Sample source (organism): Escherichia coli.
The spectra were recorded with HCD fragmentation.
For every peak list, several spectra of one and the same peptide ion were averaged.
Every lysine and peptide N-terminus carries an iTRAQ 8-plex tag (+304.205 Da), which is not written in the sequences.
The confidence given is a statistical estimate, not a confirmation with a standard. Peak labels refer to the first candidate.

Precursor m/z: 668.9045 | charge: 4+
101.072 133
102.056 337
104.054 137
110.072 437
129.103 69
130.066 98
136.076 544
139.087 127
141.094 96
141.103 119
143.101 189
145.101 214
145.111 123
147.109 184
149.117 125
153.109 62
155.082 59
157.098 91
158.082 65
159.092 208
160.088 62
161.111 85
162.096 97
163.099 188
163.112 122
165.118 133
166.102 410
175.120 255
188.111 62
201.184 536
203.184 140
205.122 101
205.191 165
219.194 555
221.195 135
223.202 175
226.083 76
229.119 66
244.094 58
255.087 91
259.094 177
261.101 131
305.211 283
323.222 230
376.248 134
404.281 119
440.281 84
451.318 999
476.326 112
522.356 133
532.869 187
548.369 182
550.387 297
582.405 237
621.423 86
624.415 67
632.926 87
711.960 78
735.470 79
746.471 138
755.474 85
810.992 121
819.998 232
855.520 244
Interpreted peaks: 451.32 is y(1), 550.39 is y(2), 621.42 is y(3), 735.47 is y(4), 476.33 is b(3)++, 532.87 is b(4)++, 582.41 is b(5)++, 632.93 is b(6)++, 711.96 is b(8)++, 755.47 is b(9)++, 820.00 is b(10)++, 855.52 is b(11)++, 624.42 is b(6)-NH3++, 746.47 is b(9)-H2O++, 810.99 is b(10)-H2O++, 102.06 is immonium E, 305.21 is intact tag
Match: KTLLVTTGSEAVENAVK, probability 0.99
PTMs: only the fixed ones; Calculated monoisotopic mass: 2671.5888 Da; Matched intensity: 32%; Cleavages seen: 12 of 16; From protein: 4-aminobutyrate aminotransferase GabT (gabT, P22256); Organism: Escherichia coli; Order taken from the database: K1-L3, T7-G8, V12-E13